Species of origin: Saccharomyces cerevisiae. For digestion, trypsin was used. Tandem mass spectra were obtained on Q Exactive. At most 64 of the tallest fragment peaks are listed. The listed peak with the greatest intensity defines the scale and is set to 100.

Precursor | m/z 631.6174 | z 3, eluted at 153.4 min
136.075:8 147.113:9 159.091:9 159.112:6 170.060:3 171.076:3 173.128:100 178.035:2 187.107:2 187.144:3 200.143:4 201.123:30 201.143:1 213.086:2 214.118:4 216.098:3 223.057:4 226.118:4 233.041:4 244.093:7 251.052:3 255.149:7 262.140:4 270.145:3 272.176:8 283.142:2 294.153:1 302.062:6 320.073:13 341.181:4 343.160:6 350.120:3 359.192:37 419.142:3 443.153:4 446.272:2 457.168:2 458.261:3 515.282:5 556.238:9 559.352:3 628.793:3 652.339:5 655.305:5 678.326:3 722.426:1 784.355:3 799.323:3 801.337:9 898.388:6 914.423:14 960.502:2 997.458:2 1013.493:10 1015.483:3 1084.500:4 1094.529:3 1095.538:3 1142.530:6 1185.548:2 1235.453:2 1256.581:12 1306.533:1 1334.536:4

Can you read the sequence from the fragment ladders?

Precursor neutral mass is 1891.830 Da (m/z 631.6174, charge state 3+).

y-ion ladder, read starting at the C-terminus, from H2O plus a proton (19.018):
y1 147.113: +128.095 = K
y2 262.140: +115.027 = D
y3 359.192: +97.052 = P
y4 458.261: +99.069 = V
y5 515.282: +57.021 = G
y6 652.339: +137.057 = H
y7 801.337: +148.998 = C(+45.99)
y8 914.423: +113.086 = L/I
y9 1013.493: +99.070 = V
y10 1142.530: +129.037 = E
y11 1256.581: +114.051 = N
Mass difference, last y ion to MH+: 636.26 = a gap of unknown composition

Beginning at a proton (1.007), read the b ions from the N-terminus:
b2 201.123: +200.116 = possibly L/I + S, or T + V
b3 350.120: +148.997 = C(+45.99)

Joining the ladders at b 350.120 and y 1256.581: 287.14 = possibly M + R, or T + W

Sequence with mass gaps: <gap 200.116>C[Methylthio]<gap 287.14>NEVLC[Methylthio]HGVPDK. L stands for leucine or isoleucine, which have the same mass.

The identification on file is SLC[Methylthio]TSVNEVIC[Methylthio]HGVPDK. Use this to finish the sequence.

200.116: SL, 200.116 by calculation
287.14: TSV, 287.148 by calculation
Calculated mass 1891.830 Da; observed 1891.830 Da.

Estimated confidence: 99%
Labelled peaks: 147.113 -> y1 | 159.112 -> internal SV-CO | 173.128 -> a2 | 187.107 -> internal SV | 201.123 -> b2 | 213.086 -> internal PD | 214.118 -> internal VN | 216.098 -> internal NE-CO | 223.057 -> internal C[Methylthio]T-CO | 233.041 -> internal C[Methylthio]T-H2O | 244.093 -> internal NE | 251.052 -> internal C[Methylthio]T | 262.140 -> y2 | 294.153 -> internal HGV | 341.181 -> y3-H2O | 343.160 -> internal VNE | 350.120 -> b3 | 359.192 -> y3 | 443.153 -> internal C[Methylthio]HGV | 457.168 -> internal IC[Methylthio]HG | 458.261 -> y4 | 515.282 -> y5 | 628.793 -> y11++ | 652.339 -> y6 | 678.326 -> y12++ | 801.337 -> y7 | 914.423 -> y8 | 1013.493 -> y9 | 1142.530 -> y10 | 1256.581 -> y11